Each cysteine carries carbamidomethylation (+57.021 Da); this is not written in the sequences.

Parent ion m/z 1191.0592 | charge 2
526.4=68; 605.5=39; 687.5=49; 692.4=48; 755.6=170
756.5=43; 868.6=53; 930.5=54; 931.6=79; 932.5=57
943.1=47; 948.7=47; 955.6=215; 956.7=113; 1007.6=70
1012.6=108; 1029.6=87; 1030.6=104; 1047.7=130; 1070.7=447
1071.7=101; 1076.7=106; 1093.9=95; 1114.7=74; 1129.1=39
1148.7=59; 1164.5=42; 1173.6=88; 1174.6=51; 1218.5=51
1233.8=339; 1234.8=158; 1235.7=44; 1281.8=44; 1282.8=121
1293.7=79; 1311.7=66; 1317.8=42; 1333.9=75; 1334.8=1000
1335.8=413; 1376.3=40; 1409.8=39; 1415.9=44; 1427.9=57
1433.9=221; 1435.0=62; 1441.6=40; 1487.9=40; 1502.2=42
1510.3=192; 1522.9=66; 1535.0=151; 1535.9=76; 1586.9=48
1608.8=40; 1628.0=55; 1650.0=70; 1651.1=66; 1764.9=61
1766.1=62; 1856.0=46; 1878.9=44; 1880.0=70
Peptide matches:
1. LNQFNDDTVTYDSLNDLLDR[Label:13C(6)15N(4)] (0.99)
PTMs: a heavy SILAC label on R20
Monoisotopic mass: 2380.1058 Da
Matched intensity: 72%
Peaks accounted for: 526.4 is y(4); 755.6 is y(6); 868.6 is y(7); 955.6 is y(8); 1070.7 is y(9); 1233.8 is y(10); 1334.8 is y(11); 1433.9 is y(12); 1535.0 is y(13); 1650.0 is y(14); 1764.9 is y(15); 1878.9 is y(16); 1047.7 is b(9); 1148.7 is b(10); 1311.7 is b(11); 1856.0 is b(16); 1317.8 is y(11)-17; 1415.9 is y(12)-18; 930.5 is b(8)-18; 931.6 is b(8)-17; 1029.6 is b(9)-18; 1030.6 is b(9)-17; 1293.7 is b(11)-18; 1409.8 is b(12)-17; 1608.8 is b(14)-18; 756.5 is y(6) M+1; 932.5 is b(8)-17 M+1; 956.7 is y(8) M+1; 1071.7 is y(9) M+1; 1234.8 is y(10) M+1; 1335.8 is y(11) M+1; 1435.0 is y(12) M+1; 1535.9 is y(13) M+1; 1651.1 is y(14) M+1; 1766.1 is y(15) M+1

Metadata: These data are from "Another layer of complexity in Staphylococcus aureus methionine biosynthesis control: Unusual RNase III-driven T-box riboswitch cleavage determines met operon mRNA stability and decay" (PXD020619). The specimen is from Staphylococcus aureus subsp. aureus str. Newman. Experimental condition: strain: Newman; material: cells; medium: chemically defined medium without methionine; treatment: methionine addition after methionine deprivation; dose: 10 mM methionine. The proteins had been digested by trypsin. Fragment masses are of low resolution, good to about 0.5 m/z.